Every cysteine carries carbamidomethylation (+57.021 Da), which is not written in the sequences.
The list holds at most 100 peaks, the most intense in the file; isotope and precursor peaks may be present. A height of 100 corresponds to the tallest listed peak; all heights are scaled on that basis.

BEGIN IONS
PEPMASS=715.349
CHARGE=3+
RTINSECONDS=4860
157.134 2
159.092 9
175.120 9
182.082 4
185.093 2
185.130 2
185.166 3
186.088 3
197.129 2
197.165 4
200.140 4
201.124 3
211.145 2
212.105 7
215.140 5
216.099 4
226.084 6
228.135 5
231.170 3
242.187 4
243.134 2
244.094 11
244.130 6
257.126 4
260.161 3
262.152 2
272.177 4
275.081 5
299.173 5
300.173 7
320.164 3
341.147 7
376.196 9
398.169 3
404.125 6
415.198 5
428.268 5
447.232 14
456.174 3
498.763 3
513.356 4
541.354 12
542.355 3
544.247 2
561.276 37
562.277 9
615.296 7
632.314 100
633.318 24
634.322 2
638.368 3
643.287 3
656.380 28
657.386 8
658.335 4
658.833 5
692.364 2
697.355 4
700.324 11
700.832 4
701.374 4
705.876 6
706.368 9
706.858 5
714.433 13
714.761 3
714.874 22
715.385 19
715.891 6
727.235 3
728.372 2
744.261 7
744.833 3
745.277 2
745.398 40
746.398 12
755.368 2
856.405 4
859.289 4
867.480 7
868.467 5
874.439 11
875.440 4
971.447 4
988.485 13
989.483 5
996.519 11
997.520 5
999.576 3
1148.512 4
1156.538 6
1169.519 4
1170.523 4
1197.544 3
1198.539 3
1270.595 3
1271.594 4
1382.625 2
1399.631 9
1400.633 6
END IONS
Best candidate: KIWLDPNECNEIANANSR
Certainty: high, 99%
Other contenders: nothing close
Mods: only the fixed ones | Calculated mass: 2143.0117 Da | Bonds covered: 15 of 17 | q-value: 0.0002 | Measured neutral mass: 2143.025 Da | Residues whose order the peaks leave open: K1-I2, P6-N7
Peak identities: 175.120 -> y1, 262.152 -> y2, 376.196 -> y3, 447.232 -> y4, 561.276 -> y5, 632.314 -> y6, 745.398 -> y7, 874.439 -> y8, 988.485 -> y9, 1148.512 -> y10, 744.833 -> y13 2+, 242.187 -> b2, 428.268 -> b3, 541.354 -> b4, 656.380 -> b5, 867.480 -> b7, 996.519 -> b8, 498.763 -> b8 2+, 1270.595 -> b10, 1399.631 -> b11, 700.324 -> b11 2+, 544.247 -> y5-NH3, 728.372 -> y7-NH3, 638.368 -> b5-H2O, 513.356 -> a4, 157.134 -> int(IA-CO), 185.130 -> int(IA), 186.088 -> int(AN), 212.105 -> int(PN), 215.140 -> int(EI-CO), 216.099 -> int(NE-CO), 226.084 -> int(NE-H2O), 243.134 -> int(EI), 244.094 -> int(NE), 257.126 -> int(ANA), 272.177 -> int(IW-CO), 275.081 -> int(CN), 299.173 -> int(IAN), 300.173 -> int(IW), 341.147 -> int(PNE), 404.125 -> int(NEC), 415.198 -> int(WLD), 456.174 -> int(DPNE), 744.261 -> int(PNECNE), 159.092 -> immonium W, 542.355 -> b4 isotope, 562.277 -> y5 isotope, 633.318 -> y6 isotope, 634.322 -> y6 2nd isotope, 657.386 -> b5 isotope, 746.398 -> y7 isotope, 875.440 -> y8 isotope, 989.483 -> y9 isotope, 997.520 -> b8 isotope, 1271.594 -> b10 isotope, 1400.633 -> b11 isotope

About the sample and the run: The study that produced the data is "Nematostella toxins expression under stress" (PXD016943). Sample from Nematostella vectensis. Recorded for this sample: material: whole polyps (3 females pooled); strain: North Carolina population; treatment: control (20 °C, normal conditions). Digestion was done with trypsin. Tandem mass spectra were obtained on Q Exactive by means of HCD fragmentation.